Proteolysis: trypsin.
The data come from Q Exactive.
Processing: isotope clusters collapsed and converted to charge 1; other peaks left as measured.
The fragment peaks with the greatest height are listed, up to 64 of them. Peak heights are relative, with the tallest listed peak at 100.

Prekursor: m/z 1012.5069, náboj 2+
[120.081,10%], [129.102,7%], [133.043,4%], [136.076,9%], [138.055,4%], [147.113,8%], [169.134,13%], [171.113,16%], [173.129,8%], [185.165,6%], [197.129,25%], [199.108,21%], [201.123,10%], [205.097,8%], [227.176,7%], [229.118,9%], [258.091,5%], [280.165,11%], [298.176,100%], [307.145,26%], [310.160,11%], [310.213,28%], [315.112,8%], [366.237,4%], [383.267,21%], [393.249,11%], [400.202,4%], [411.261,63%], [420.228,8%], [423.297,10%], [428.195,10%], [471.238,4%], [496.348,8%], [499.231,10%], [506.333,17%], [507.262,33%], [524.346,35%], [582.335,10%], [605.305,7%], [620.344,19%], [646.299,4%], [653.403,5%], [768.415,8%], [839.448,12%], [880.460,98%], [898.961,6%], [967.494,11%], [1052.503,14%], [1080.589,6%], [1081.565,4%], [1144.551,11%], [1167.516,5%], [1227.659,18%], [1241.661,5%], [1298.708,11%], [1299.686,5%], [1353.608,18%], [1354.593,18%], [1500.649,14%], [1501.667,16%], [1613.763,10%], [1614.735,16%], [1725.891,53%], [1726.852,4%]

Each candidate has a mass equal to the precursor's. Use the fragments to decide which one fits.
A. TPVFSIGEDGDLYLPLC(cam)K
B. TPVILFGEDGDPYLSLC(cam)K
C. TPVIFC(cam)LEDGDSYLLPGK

B, sequence TPVILFGEDGDPYLSLC(cam)K.

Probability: 99%
Identified fragments:
mz,ion
120.08,immonium F
129.10,y1-H2O
133.04,immonium C(cam)
136.08,immonium Y
147.11,y1
169.13,internal PV-CO
171.11,a2
173.13,internal LS-CO
197.13,internal PV
199.11,b2
201.12,internal LS
205.10,internal FG
227.18,internal IL
280.17,b3-H2O
298.18,b3
307.15,y2
310.21,internal PVI
383.27,a4
393.25,b4-H2O
411.26,b4
420.23,y3
423.30,internal PVIL
496.35,a5
506.33,b5-H2O
507.26,y4
524.35,b5
620.34,y5
653.40,b6-H2O
880.46,y7
1052.50,y9
1144.55,b11
1353.61,y12
1500.65,y13
1613.76,y14
1726.85,y15